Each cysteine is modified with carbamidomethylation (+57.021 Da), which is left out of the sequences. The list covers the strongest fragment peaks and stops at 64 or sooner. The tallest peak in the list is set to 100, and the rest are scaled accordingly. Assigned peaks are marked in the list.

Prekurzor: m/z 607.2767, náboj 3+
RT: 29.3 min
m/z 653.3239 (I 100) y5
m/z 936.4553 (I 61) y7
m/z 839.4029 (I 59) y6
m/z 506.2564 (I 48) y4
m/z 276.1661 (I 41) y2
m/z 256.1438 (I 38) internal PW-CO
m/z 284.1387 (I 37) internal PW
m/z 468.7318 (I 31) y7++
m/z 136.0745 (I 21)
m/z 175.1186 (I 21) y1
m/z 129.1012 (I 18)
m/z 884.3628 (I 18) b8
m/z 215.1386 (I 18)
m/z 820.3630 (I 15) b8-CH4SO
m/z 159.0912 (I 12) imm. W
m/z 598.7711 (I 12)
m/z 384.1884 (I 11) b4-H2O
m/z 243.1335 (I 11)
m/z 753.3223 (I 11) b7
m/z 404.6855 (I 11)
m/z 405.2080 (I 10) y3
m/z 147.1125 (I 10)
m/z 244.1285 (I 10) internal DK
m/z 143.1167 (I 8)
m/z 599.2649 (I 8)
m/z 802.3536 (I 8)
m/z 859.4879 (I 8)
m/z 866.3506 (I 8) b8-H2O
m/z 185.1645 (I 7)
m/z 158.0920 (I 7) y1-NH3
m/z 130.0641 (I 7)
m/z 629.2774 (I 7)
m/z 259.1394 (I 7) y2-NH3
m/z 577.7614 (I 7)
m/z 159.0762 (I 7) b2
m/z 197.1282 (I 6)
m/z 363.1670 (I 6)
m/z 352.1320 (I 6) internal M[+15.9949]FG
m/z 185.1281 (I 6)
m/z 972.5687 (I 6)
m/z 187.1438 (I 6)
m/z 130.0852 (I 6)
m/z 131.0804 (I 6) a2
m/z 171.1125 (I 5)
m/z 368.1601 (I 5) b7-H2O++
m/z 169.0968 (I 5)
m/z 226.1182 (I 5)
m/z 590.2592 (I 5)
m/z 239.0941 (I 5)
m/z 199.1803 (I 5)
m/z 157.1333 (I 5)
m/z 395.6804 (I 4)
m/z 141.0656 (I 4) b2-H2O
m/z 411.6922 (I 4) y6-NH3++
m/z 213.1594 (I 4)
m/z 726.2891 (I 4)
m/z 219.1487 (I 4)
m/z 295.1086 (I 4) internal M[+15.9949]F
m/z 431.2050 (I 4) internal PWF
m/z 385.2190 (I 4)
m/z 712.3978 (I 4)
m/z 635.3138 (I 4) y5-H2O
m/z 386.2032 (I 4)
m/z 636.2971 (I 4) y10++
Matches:
1) GTDKM[+15.9949]FGMPWFTETR [85%]
2) GTDKMFGM[+15.9949]PWFTETR [10%]
The peaks do not settle the modification site.
Theoretical neutral mass: 1818.8069 Da; Error: +0.7 ppm; Bonds covered: 10 of 14; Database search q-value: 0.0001; Protein match: Extracellular solute-binding protein family 1 (Cthe_1020, A3DE73); Protein's organism: Acetivibrio thermocellus; Observed mass: 1818.808 Da

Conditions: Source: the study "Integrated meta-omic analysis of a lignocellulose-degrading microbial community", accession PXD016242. Sample details: organism: SEM1b microbial consortium (Ruminiclostridium thermocellum, Coprothermobacter proteolyticus, Methanothermobacter thermautotrophicus and others); material: cells from culture; medium: spruce cellulose medium; time: 18 h. The digest was prepared with trypsin. Spectra were acquired by HCD fragmentation; the instrument was Q Exactive.